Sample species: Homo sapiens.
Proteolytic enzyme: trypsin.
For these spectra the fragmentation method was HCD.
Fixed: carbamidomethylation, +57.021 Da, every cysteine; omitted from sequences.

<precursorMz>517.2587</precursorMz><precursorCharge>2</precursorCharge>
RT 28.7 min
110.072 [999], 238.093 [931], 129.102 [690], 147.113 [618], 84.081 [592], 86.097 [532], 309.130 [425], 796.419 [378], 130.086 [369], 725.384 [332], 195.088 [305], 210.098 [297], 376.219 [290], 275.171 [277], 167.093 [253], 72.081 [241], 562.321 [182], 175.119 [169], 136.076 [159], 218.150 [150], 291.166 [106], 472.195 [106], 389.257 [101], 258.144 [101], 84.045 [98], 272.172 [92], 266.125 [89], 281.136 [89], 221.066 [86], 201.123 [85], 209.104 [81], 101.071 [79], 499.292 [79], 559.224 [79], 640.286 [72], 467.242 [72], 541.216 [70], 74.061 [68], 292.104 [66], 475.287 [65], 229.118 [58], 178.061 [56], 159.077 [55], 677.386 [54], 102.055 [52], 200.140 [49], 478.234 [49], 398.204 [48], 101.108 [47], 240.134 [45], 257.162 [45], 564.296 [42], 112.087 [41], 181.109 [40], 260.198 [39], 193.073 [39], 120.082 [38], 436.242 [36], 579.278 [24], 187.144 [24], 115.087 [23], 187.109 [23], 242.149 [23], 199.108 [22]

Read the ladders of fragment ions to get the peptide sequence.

The neutral mass calculated from the precursor m/z 517.2587 and charge 2+ is 1032.503 Da.

y series, C-terminal end first, starting from the mass of water plus a proton (19.018):
y1 147.113: +128.095 = K
y2 218.150: +71.037 = A
y3 275.171: +57.021 = G
y4 376.219: +101.048 = T
y5 475.287: +99.068 = V
y6 562.321: +87.034 = S
y7 725.384: +163.063 = Y
y8 796.419: +71.035 = A
MH+ - last y ion: 237.09 = an open gap

b series read N-terminus first; origin at a proton (1.007):
b(n) 238.093: +237.086 = an open gap
b(n) 309.130: +71.037 = A
b(n) 472.195: +163.065 = Y
b(n) 559.224: +87.029 = S

Together the steps give <gap 237.086>AYSVTGAK, with each open stretch written as its mass.

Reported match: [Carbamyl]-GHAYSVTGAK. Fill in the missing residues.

[Carbamyl]-GH weighs 237.086, for the gap of 237.086.
Peptide mass: 1032.499 Da (calculated).

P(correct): 0.99
Assigned peaks: 72.08 V immonium | 74.06 T immonium | 84.08 K-NH3 immonium | 101.11 K immonium | 110.07 H immonium | 129.10 y1-H2O+ | 130.09 y1-NH3+ | 136.08 Y immonium | 147.11 y1+ | 159.08 internal TG | 181.11 internal HA-CO | 187.11 internal SV | 200.14 y2-H2O+ | 201.12 y2-NH3+ | 209.10 internal HA | 210.10 a2+ | 218.15 y2+ | 238.09 b2+ | 257.16 y3-H2O+ | 258.14 y3-NH3+ | 275.17 y3+ | 281.14 a3+ | 309.13 b3+ | 376.22 y4+ | 467.24 y9++ | 472.20 b4+ | 475.29 y5+ | 541.22 b5-H2O+ | 559.22 b5+ | 562.32 y6+ | 640.29 b6-H2O+ | 725.38 y7+ | 796.42 y8+